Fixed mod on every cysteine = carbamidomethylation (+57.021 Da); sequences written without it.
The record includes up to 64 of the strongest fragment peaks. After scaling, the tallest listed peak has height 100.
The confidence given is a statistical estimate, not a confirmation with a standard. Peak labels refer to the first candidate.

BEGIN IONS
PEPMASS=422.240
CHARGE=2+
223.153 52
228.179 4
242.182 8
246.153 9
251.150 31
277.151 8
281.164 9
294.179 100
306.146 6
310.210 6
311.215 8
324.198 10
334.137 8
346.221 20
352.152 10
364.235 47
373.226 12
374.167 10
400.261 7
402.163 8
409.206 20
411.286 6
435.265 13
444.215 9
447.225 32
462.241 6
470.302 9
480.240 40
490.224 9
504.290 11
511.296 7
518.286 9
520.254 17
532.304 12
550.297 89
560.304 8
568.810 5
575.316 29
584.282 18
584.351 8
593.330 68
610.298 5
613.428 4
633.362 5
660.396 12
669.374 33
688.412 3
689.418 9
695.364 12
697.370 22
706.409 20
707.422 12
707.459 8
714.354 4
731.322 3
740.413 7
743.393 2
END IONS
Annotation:
ion	m/z
y2	294.179
y3	409.206
y4	480.240
y5	593.330
y6	706.409
b2	251.150
b3	364.235
b4	435.265
b5	550.297
b6	697.370
y2-NH3	277.151
b3-H2O	346.221
a2	223.153
a6	669.374
int. AN[Deamidated]F	334.137
int. LAN[Deamidated]F	447.225
Peptide candidates:
* HILAN[Deamidated]FK	almost certain, 99%
Mods: deamidation on N5 | Elemental formula: C40H62N10O10 | Intensity explained: 63% | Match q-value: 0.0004 | Measured neutral mass: 842.465 Da | Residues the ladder does not order: none

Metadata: This one is from Homo sapiens. The peptides result from digestion with trypsin. Instrument = timsTOF Pro. Where isotope peaks gave a fragment's charge, it was converted to its singly charged m/z.